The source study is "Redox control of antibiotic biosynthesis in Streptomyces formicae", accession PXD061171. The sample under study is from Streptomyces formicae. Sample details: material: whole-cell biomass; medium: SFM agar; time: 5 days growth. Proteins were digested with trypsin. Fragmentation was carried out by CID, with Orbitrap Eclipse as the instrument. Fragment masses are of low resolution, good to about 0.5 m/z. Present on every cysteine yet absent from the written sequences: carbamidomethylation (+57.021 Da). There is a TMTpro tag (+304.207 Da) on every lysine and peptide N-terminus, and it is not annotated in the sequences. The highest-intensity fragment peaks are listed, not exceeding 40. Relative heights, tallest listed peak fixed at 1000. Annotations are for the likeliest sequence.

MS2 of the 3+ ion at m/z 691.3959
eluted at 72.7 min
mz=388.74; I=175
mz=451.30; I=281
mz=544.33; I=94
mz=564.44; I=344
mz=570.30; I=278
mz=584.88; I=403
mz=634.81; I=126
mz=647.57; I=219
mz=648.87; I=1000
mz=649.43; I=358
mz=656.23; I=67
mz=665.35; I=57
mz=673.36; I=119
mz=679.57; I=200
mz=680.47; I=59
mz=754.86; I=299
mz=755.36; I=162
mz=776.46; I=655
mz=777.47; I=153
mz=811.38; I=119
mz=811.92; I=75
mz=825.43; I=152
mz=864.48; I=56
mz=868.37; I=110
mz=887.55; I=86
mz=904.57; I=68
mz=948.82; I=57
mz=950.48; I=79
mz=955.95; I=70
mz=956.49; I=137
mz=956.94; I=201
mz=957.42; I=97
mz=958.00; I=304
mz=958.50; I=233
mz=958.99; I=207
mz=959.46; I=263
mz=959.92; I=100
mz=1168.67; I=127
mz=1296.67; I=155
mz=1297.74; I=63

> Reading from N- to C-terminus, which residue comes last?
It is lysine (K).

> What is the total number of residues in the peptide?
12 residues in total.

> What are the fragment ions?
y_1: 451.30
y_2: 564.44
y_4: 776.46
y_4++: 388.74
y_5: 904.57
b_7: 1168.67
b_7++: 584.88
b_8: 1296.67
b_8++: 648.87
b_10++: 754.86
b_11++: 811.38
y_5-NH3: 887.55
a_5: 864.48
y_3 or a_3: 679.57
y_4 isotope: 777.47
b_8 isotope: 1297.74

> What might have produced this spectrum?
RVFANFEQPDLK (very strong)